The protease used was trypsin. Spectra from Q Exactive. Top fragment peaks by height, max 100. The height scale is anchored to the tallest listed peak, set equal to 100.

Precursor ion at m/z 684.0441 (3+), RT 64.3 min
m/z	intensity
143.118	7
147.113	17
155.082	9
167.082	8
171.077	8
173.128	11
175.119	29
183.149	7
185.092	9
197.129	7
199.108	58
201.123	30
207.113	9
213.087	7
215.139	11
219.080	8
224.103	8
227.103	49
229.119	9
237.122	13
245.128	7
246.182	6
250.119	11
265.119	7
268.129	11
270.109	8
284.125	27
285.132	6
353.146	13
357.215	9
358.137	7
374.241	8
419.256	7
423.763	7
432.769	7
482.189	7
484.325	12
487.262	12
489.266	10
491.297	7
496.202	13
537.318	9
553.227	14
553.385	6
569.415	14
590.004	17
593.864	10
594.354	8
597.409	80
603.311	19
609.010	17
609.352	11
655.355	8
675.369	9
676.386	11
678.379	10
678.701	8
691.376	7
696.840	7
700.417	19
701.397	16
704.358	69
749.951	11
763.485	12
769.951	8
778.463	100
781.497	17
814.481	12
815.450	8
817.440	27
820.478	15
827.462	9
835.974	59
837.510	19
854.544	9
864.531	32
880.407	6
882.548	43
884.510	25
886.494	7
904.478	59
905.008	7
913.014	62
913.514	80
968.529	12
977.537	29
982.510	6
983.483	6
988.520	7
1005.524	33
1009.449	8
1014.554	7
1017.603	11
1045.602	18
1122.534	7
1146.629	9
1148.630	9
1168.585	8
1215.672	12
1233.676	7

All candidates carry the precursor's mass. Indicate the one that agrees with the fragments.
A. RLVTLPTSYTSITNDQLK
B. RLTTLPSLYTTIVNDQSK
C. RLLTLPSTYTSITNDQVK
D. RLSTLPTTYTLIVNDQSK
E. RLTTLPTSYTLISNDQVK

Option C, RLLTLPSTYTSITNDQVK.

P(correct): 0.99
Explained peaks:
147.113 → y1
246.182 → y2
357.215 → y3-NH3
358.137 → internal NDQ
374.241 → y3
432.769 → b8-H2O^2
484.325 → b4
489.266 → y4
569.415 → a5
597.409 → b5
603.311 → y5
678.379 → prec-NH3^3
704.358 → y6
763.485 → b7-H2O
781.497 → b7
817.440 → y7
854.544 → a8
864.531 → b8-H2O
882.548 → b8
904.478 → y8
1005.524 → y9
1045.602 → b9
1168.585 → y10
1215.672 → b11-H2O
1233.676 → b11